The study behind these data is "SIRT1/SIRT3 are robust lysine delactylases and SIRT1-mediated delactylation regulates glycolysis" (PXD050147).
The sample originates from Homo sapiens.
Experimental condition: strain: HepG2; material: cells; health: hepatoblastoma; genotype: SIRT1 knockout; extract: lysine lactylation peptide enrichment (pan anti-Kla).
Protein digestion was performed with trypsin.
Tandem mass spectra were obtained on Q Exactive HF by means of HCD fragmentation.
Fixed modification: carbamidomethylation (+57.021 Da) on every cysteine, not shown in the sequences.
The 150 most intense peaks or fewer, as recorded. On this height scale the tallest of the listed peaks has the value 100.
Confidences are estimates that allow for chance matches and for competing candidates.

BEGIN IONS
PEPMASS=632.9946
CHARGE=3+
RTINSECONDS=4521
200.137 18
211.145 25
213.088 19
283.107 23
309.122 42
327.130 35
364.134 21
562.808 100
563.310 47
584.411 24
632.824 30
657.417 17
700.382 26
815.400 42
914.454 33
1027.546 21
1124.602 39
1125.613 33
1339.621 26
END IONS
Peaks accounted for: 700.382 [y5], 815.400 [y6 +D], 914.454 [y7 +V], 1027.546 [y8 +L], 1124.602 [y9 +P], 562.808 [y9^2], 213.088 [b2-H2O], 327.130 [b3-H2O], 211.145 [internal-LP], 563.310 [y9^2+i], 1125.613 [y9+i]
Call: ETNLDSLPLVDTHSK(+72.02)R
Probability correct: 0.40
Next best: other [0.60]